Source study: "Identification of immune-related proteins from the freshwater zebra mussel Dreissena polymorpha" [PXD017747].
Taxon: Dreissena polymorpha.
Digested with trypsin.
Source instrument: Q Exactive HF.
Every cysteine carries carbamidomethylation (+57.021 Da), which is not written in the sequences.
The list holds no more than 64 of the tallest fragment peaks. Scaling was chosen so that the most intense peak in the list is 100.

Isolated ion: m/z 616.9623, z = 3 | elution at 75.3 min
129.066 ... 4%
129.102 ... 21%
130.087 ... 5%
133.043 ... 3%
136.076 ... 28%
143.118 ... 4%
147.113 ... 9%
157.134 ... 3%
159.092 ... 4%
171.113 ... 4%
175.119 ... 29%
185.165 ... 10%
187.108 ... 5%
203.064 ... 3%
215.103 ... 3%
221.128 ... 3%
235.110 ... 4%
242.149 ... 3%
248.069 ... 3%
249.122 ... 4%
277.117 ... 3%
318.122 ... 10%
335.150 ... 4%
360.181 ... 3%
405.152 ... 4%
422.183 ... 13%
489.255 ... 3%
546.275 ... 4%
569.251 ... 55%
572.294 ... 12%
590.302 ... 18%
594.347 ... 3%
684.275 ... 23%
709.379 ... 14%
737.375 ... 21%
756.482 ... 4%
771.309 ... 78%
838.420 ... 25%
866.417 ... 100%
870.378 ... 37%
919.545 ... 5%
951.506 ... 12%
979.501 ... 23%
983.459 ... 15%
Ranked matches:
#1 GRGAFTFEIVSDFSCR (confidence 99%)
Elemental formula: C81H121N23O25S
Bond coverage: 11 of 15
Observed mass: 1847.865 Da
Residues whose order the peaks leave open: G1-F5
Identified fragments:
  129.066 int. GA
  133.043 C(cam) immonium
  175.119 y1
  187.108 int. VS
  221.128 int. FT-CO
  235.110 int. FS
  248.069 int. SC
  249.122 int. FT
  277.117 int. FE
  318.122 y2-NH3
  335.150 y2
  360.181 b7-H2O^2
  405.152 y3-NH3
  422.183 y3
  489.255 b5
  569.251 y4
  572.294 b6-H2O
  590.302 b6
  684.275 y5
  709.379 a7
  737.375 b7
  771.309 y6
  838.420 a8
  866.417 b8
  870.378 y7
  951.506 a9
  979.501 b9
  983.459 y8